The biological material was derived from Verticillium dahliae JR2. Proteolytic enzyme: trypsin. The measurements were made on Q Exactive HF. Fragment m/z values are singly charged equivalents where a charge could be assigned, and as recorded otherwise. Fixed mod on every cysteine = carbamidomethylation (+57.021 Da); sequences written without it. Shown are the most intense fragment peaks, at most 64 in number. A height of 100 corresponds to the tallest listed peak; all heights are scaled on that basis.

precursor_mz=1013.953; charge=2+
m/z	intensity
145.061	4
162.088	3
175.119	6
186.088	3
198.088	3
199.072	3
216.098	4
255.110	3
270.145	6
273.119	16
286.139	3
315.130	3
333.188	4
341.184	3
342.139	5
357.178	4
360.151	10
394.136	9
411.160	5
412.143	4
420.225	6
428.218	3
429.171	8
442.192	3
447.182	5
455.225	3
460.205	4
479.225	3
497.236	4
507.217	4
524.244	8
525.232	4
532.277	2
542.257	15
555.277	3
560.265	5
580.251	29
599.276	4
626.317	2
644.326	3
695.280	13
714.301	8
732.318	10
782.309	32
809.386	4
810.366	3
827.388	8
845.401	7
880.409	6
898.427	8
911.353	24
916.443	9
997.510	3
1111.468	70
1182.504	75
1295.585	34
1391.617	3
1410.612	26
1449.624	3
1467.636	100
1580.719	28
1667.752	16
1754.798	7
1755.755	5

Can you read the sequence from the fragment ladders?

The precursor ion (m/z 1013.953, charge 2+) has a neutral mass of 2025.891 Da.

y series, C-terminal residue first, counted from water plus a proton (19.018):
y1 175.119: +156.101 = R
y3 333.188: +158.069 = possibly A + S, or G + T
y4 420.225: +87.037 = S
y5 580.251: +160.026 = C(+57.02)
y6 695.280: +115.029 = D
y7 782.309: +87.029 = S
y8 911.353: +129.044 = E
y10 1111.468: +200.115 = possibly L/I + S, or T + V
y11 1182.504: +71.036 = A
y12 1295.585: +113.081 = L/I
y13 1410.612: +115.027 = D
y14 1467.636: +57.024 = G
y15 1580.719: +113.083 = L/I
y16 1667.752: +87.033 = S
y17 1754.798: +87.046 = S
How far from the last y ion to MH+? 272.10 = an unread stretch

From a start of one proton (1.007), the b ions read from the N-terminal end:
b2 145.061: +144.054 = possibly G + S
b3 273.119: +128.058 = Q
b4 360.151: +87.032 = S
b5 447.182: +87.031 = S
b6 560.265: +113.083 = L/I
b8 732.318: +172.053 = possibly D + G
b9 845.401: +113.083 = L/I
b10 916.443: +71.042 = A

What the steps support is {144.054}QSSLGDLA{200.115}ESDCS{158.069}R; they leave the rest open. I and L are not distinguished.

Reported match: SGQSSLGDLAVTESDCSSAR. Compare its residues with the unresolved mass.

The gap of 144.054 is SG, calculated 144.053.
The gap of 200.115 is VT, calculated 200.116.
The gap of 158.069 is SA, calculated 158.069.
Its calculated mass is 2025.891 Da, and the precursor gives 2025.891.

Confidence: 99%
Ion assignments: 145.061 b2; 175.119 y1; 186.088 internal GQ; 198.088 internal QS-H2O; 216.098 internal QS; 255.110 b3-H2O; 273.119 b3; 286.139 internal LGD; 333.188 y3; 342.139 b4-H2O; 357.178 internal GDLA; 360.151 b4; 420.225 y4; 429.171 b5-H2O; 447.182 b5; 542.257 b6-H2O; 560.265 b6; 580.251 y5; 599.276 b7-H2O; 695.280 y6; 714.301 b8-H2O; 732.318 b8; 782.309 y7; 827.388 b9-H2O; 845.401 b9; 898.427 b10-H2O; 911.353 y8; 916.443 b10; 1111.468 y10; 1182.504 y11; 1295.585 y12; 1410.612 y13; 1449.624 y14-H2O; 1467.636 y14; 1580.719 y15; 1667.752 y16; 1754.798 y17